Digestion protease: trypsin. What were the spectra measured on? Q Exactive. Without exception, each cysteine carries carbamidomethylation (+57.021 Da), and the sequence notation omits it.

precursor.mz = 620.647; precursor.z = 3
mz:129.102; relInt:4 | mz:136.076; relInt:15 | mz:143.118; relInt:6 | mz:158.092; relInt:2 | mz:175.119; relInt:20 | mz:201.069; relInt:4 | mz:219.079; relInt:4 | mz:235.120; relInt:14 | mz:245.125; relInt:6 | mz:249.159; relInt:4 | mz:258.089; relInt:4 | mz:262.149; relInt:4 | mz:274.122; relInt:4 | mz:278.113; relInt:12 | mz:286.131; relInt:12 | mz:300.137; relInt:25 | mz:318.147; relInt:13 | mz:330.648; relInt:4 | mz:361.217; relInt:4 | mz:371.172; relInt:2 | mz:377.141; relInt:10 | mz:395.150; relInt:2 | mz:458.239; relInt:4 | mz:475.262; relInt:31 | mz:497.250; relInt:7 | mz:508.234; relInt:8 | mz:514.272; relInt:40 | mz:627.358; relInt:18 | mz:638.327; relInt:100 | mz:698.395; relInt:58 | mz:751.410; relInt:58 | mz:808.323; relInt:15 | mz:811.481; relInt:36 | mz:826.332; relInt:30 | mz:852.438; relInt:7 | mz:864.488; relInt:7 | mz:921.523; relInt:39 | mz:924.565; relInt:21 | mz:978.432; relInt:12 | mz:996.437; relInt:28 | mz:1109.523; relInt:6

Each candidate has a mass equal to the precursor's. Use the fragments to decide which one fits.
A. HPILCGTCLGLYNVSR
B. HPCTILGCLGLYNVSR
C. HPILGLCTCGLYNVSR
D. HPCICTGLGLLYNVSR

Candidate D, HPCICTGLGLLYNVSR. Count the b and y ions that match: 9 for A, 10 for B, 8 for C and 14 for D.

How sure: almost certain, 99%
Peak identities: 136.076 = immonium Y, 158.092 = y1-NH3, 175.119 = y1, 235.120 = b2, 245.125 = y2-NH3, 258.089 = int(PC), 262.149 = y2, 274.122 = int(CI), 278.113 = int(YN), 361.217 = y3, 371.172 = int(PCI), 377.141 = b3-H2O, 395.150 = b3, 458.239 = y4-NH3, 475.262 = y4, 508.234 = b4, 638.327 = y5, 751.410 = y6, 808.323 = b7-H2O, 826.332 = b7, 864.488 = y7, 921.523 = y8, 978.432 = b9-H2O, 996.437 = b9, 1109.523 = b10
Likely co-fragmented peptide: MSVLIALPGGGAR/2 at m/z 621.35, with 219.079 = b2, 318.147 = b3, 514.272 = y6, 627.358 = y7, 698.395 = y8, 811.481 = y9, 924.565 = y10